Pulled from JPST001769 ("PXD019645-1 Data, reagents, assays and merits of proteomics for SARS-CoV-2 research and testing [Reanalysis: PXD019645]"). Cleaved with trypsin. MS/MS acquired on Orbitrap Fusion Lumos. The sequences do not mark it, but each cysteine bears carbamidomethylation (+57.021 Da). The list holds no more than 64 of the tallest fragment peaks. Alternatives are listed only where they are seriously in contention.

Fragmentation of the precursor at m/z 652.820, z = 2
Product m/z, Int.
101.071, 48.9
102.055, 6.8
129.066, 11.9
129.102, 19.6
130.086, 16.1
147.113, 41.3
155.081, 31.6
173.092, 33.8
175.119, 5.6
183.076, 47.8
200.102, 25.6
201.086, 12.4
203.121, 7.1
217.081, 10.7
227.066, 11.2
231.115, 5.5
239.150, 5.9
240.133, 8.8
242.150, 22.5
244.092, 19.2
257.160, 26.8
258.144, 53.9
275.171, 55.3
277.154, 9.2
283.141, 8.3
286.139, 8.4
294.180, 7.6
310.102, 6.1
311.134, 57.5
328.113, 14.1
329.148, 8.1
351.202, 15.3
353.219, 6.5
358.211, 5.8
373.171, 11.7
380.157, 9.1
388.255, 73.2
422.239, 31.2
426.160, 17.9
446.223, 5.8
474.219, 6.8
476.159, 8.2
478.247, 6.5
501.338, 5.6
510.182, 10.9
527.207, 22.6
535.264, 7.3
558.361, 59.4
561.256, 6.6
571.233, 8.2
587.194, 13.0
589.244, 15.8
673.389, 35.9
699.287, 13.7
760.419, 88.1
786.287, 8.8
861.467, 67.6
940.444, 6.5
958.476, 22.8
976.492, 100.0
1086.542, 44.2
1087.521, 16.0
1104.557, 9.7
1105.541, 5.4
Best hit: EAQDTSDGIIQK - confident
Modifications: none
Share of listed intensity explained: 78%
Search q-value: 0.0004
Measured neutral mass: 1303.625 Da
Order taken from the database: E1-A2
Annotation:
* 976.492 = y_9
* 760.419 = y_7
* 388.255 = y_3
* 861.467 = y_8
* 558.361 = y_5
* 311.134 = b_3-H2O
* 275.171 = y_2
* 258.144 = y_2-NH3
* 101.071 = immonium Q
* 183.076 = b_2-H2O
* 1086.542 = y_10-H2O
* 147.113 = y_1
* 673.389 = y_6
* 173.092 = a_2
* 257.160 = y_2-H2O
* 200.102 = internal-AQ
* 958.476 = y_9-H2O
* 527.207 = b_5-H2O
* 242.150 = internal-IQ
* 129.102 = y_1-H2O
* 244.092 = internal-QD
* 426.160 = b_4-H2O
* 130.086 = y_1-NH3
* 1087.521 = y_10-NH3
* 201.086 = b_2
* 373.171 = internal-SDGI
* 217.081 = internal-DT
* 1104.557 = y_10
* 786.287 = b_8-H2O
* 286.139 = internal-DGI
* 329.148 = b_3
* 102.055 = a_1
* 501.338 = y_4